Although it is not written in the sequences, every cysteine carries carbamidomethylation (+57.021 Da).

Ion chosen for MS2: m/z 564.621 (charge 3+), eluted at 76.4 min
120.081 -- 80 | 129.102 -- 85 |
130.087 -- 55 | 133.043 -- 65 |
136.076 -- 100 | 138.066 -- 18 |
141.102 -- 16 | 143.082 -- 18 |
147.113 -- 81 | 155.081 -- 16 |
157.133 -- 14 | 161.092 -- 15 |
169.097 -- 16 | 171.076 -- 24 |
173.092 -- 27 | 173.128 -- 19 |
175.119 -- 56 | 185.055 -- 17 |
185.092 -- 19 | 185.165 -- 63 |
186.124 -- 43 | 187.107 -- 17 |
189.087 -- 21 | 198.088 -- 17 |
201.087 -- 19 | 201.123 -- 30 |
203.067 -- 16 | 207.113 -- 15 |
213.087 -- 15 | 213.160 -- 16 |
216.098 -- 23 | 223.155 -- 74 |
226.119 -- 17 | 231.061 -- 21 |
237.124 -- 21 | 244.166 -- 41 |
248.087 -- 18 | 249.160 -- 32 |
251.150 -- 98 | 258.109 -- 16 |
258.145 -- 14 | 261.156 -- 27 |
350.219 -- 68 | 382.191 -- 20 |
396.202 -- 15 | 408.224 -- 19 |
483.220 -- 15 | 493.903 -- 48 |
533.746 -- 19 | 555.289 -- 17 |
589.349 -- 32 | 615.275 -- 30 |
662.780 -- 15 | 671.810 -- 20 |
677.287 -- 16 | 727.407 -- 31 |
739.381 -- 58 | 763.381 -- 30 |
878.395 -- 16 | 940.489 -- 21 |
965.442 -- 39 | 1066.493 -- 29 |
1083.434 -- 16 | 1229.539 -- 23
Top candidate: no confident match

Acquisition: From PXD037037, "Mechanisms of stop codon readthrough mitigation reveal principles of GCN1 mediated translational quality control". Species listed for the study: Caenorhabditis elegans and Homo sapiens. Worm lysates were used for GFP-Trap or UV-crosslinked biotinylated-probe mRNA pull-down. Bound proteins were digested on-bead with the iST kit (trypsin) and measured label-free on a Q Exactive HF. The proteins underwent trypsin digestion. Measured on Q Exactive HF (HCD).